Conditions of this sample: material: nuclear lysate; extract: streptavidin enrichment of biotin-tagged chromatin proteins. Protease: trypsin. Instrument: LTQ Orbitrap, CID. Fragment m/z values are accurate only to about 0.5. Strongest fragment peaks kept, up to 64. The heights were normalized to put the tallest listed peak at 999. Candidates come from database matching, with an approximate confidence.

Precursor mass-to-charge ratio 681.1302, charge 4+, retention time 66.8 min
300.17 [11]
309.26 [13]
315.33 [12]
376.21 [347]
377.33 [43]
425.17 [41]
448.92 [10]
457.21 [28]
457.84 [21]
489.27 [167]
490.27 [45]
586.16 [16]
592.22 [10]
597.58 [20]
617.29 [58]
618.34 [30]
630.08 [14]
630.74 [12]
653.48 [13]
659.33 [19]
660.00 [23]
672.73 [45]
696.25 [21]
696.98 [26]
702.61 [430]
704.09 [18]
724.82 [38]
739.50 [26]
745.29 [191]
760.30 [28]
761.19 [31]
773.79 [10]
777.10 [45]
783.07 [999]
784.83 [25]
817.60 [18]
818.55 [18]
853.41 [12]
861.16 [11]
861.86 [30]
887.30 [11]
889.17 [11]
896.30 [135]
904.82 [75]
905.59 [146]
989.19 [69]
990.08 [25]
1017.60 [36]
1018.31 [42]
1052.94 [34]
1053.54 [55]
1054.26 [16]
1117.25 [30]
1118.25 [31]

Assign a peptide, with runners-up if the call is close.
[TMT6plex]-LGELTMQLHPVADSSPAGAQIK[TMT6plex]
Estimated confidence: 0.99

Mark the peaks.
y1 376.21; y5 745.29; y2 489.27; b15²⁺ 904.82; b17²⁺ 989.19; y3 617.29; y2+i 490.27; y1+i 377.33; b11²⁺ 724.82; b18²⁺ 1017.60; b19²⁺ 1052.94; b20²⁺ 1117.25; y3+i 618.34; b12²⁺ 760.30; y7²⁺ 457.21

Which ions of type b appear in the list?
b11, b12, b15, b17, b18, b19 and b20.

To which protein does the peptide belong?
Isoform 2 of BPTF-associated chromatin complex component 1 (BACC1, Q8IXM2-2), residues 22 to 43.

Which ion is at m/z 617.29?
m/z 617.29 is y3: the last 3 residues (QIK), charge 1+.